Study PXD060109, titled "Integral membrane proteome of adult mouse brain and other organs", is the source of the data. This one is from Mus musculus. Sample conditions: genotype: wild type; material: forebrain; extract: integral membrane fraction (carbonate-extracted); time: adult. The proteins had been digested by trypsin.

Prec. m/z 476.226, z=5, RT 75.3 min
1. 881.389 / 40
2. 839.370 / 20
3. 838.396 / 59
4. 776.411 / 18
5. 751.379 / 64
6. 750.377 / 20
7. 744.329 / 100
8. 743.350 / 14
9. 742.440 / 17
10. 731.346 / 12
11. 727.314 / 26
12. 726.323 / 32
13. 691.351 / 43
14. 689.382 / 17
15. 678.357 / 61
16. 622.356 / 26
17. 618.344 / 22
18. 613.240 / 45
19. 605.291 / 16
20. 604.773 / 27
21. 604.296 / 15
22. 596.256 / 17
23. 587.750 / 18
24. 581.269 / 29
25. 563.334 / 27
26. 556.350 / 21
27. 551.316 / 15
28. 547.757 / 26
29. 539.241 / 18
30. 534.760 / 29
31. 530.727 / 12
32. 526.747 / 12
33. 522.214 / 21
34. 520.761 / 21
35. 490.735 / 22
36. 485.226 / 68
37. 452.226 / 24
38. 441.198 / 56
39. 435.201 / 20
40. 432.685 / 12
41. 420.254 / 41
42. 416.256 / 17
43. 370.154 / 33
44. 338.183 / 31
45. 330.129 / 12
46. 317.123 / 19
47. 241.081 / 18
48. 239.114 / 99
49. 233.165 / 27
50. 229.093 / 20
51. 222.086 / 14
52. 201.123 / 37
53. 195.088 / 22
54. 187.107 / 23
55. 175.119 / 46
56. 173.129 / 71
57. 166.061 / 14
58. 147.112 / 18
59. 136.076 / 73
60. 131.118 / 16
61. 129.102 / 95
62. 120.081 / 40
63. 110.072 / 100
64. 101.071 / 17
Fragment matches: 175.12 [y(1)], 338.18 [y(2)], 452.23 [y(3)], 581.27 [y(4)], 744.33 [y(5)], 881.39 [y(6)], 441.20 [y(6)^2+], 490.74 [y(7)^2+], 547.76 [y(8)^2+], 604.77 [y(9)^2+], 239.11 [b(2)], 370.15 [b(3)], 613.24 [b(5)], 726.32 [b(6)], 485.23 [b(8)^2+], 534.76 [b(9)^2+], 435.20 [y(3)-17], 432.69 [y(6)-17^2+], 539.24 [y(8)-17^2+], 173.13 [int. VT-28], 201.12 [int. VT], 229.09 [int. NN], 101.07 [Q immonium], 110.07 [H immonium], 136.08 [Y immonium]
Putative peptide: THMQDLKDVTNNVHYENYR
Certainty: almost certain
Explained intensity: 52%
Taxon: Mus musculus
Order taken from the database: T1-H2, Q4-D5, K7-D8